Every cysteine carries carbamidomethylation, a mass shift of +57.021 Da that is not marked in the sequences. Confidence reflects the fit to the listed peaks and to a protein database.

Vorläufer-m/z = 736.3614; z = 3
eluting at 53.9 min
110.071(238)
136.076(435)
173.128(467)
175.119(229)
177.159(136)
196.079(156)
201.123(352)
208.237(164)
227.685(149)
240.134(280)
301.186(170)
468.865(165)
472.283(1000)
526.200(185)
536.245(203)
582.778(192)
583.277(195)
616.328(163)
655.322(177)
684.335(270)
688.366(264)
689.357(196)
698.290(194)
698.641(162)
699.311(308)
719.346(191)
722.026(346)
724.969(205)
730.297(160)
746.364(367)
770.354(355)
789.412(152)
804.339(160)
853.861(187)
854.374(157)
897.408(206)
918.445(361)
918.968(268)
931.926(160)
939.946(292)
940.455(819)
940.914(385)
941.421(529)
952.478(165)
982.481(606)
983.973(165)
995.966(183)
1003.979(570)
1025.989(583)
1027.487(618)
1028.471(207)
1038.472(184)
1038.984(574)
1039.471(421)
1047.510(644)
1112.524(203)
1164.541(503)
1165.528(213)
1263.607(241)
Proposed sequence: ISGASEK(+43.01)DIVHSGLAYTMER
Conf.: high, 85%
Lower-ranked matches: something else [very low, 15%]
PTMs: carbamylation on K7 | Monoisotopic mass: 2206.0688 Da | Matched intensity: 44% | Bonds covered: 12 of 19 | From protein: Glutamate dehydrogenase 1, mitochondrial (GLUD1, P00367) | Protein's organism: Homo sapiens | Precursor neutral mass: 2206.062 Da
Explained peaks: 940.455 = y8; 1047.510 = y19^2; 1027.487 = y9; 1038.984 = y19-NH3^2; 1003.979 = y18^2; 1164.541 = y10; 173.128 = a2; 136.076 = immonium Y; 746.364 = y13^2; 770.354 = y6; 201.123 = b2; 699.311 = y5; 939.946 = y16^2; 240.134 = b3-H2O; 1263.607 = y11; 110.071 = immonium H; 175.119 = y1; 536.245 = y4; 583.277 = y10^2 M+1; 582.778 = y10^2

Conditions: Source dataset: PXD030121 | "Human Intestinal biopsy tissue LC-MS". The sample was sourced from Homo sapiens. Sample details: material: colon biopsy tissue; clinical group: severe ulcerative colitis; treatment: none (no infliximab history). enzyme=trypsin. The instrument was Orbitrap Exploris 480, and the fragmentation method was HCD.